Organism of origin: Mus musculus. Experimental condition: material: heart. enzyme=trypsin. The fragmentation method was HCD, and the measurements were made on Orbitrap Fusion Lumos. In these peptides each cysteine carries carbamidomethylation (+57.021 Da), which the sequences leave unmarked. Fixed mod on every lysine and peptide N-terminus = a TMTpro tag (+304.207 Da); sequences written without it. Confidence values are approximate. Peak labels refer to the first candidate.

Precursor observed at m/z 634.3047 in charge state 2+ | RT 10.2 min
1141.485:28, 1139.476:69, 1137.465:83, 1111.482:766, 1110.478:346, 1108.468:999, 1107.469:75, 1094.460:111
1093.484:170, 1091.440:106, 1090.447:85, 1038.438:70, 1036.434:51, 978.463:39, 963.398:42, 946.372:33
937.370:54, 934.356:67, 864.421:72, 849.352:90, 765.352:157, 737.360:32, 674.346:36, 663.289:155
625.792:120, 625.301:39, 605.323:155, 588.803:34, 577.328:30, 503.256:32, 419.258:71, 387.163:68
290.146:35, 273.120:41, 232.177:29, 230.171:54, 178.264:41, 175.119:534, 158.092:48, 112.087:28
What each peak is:
175.119 y_1 +R
290.146 y_2 +D
503.256 y_4 +VN
663.289 y_5 +C
849.352 y_7 +GE
419.258 b_1 +N
605.323 b_3 +GE
765.352 b_4 +C
864.421 b_5 +V
978.463 b_6 +N
1093.484 b_7 +D
158.092 y_1-NH3
273.120 y_2-NH3
387.163 y_3-NH3
577.328 a_3
737.360 a_4
625.301 parent-H2O^2
625.792 parent-NH3^2
112.087 imm. R-NH3
Sequence: NGECVNDR
Posterior probability: 99%
PTMs: only the fixed ones | Calculated mass: 1266.5947 Da | Precursor mass error: +0.1 ppm | Share of listed intensity explained: 38% | Backbone bonds with an ion: 6 of 7 | Observed mass: 1266.595 Da | Order not fixed by the main ion series: G2-E3